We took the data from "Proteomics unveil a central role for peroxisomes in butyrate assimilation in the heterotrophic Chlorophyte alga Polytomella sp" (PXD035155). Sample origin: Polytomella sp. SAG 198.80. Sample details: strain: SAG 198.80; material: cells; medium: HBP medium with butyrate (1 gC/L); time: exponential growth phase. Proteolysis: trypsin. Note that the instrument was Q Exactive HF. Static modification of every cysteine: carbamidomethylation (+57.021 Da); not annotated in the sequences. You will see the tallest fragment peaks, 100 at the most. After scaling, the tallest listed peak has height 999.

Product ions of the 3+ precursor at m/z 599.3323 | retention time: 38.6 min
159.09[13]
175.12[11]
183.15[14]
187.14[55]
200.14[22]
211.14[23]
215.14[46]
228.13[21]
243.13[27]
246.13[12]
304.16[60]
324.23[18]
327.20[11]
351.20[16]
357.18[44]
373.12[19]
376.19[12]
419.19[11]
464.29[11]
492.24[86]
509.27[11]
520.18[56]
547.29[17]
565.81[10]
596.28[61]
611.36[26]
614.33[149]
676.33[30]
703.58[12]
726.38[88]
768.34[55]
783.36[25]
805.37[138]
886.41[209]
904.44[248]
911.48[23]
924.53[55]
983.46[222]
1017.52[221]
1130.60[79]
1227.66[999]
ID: LENLVPLLVEEKDER (confidence 0.99)
Modifications: none
Chemical formula: C79H134N20O27
Precursor mass error: +1.3 ppm
Intensity explained: 68%
Protein match: threonine--tRNA ligase (PPAR00522_LOCUS19218, A0A7S0VMW3)
Location: 689-703
Precursor neutral mass: 1794.975 Da
Order not fixed by the main ion series: L1-E2, L4-V5
Ions assigned: y1 at 175.12 | int. PL-CO at 183.15 | int. NL-CO at 200.14 | int. PL at 211.14 | a2 at 215.14 | int. NL at 228.13 | b2 at 243.13 | y2 at 304.16 | int. PLL at 324.23 | int. NLV at 327.20 | b3 at 357.18 | y3 at 419.19 | y8++ at 509.27 | y4 at 547.29 | y9++ at 565.81 | y10++ at 614.33 | y5 at 676.33 | y6 at 805.37 | y7 at 904.44 | y8 at 1017.52 | y9 at 1130.60 | y10 at 1227.66
Probably mixed in: TIPCDFIGFK [z=2] - y3 at 351.20 | y4 at 464.29 | y5 at 611.36 | y6 at 726.38 | y7 at 886.41 | y8 at 983.46